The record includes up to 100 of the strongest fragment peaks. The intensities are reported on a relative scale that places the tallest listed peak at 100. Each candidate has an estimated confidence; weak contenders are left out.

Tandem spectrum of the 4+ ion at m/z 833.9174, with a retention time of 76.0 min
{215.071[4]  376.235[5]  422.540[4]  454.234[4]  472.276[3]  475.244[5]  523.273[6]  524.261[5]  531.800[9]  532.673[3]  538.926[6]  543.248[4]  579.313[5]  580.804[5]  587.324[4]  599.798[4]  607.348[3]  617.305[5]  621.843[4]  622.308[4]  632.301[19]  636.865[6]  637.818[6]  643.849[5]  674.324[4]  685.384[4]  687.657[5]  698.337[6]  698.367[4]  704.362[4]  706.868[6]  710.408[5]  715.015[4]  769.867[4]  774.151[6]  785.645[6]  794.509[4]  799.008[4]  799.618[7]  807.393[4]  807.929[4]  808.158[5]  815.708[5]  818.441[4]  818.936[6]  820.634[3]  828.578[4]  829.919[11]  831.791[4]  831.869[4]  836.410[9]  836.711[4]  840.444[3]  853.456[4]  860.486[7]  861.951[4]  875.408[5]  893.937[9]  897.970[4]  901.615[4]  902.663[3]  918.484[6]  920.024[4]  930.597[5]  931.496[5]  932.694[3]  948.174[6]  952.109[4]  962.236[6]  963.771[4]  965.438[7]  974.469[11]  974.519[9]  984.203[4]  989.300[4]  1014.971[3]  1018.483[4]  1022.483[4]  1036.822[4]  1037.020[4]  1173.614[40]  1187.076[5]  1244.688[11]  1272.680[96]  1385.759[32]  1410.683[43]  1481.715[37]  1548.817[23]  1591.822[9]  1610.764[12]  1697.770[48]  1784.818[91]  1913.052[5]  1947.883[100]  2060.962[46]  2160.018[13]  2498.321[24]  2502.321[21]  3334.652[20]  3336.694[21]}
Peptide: LLDKFIEDAQVLYSSEAFPTNFRDSEAAR (0.90)
Mods: none
Formula: C149H226N38O49
Calculated mass: 3331.6361 Da
Precursor error: +1.3 ppm
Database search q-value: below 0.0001
Measured neutral mass: 3331.640 Da
Stretches of unproven order: L1-D8, P19-R29
Peaks accounted for: {"632.30": "y11++", "1410.68": "y12 +F", "1481.72": "y13 +A", "1610.76": "y14 +E", "1697.77": "y15 +S", "1784.82": "y16 +S", "1947.88": "y17 +Y", "2060.96": "y18 +L", "687.66": "y18+++", "2160.02": "y19 +V", "974.52": "b8", "523.27": "b9++ +A", "1173.61": "b10 +Q", "1272.68": "b11 +V", "1385.76": "b12 +L", "1548.82": "b13 +Y", "818.44": "b14++ +S", "861.95": "b15++ +S", "524.26": "y9-H2O++", "965.44": "y17-H2O++", "1022.48": "y18-NH3++", "1244.69": "a11", "818.94": "b14++ isotope"}

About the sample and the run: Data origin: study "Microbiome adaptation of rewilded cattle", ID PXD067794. Sample origin: Bos taurus. The sample: material: feces; setting: rewilded free-ranging herd, forest and coastal foraging; extract: microbial cell protein, in-gel tryptic digest. Peptides were produced with trypsin as the protease. For these measurements the instrument was timsTOF Pro.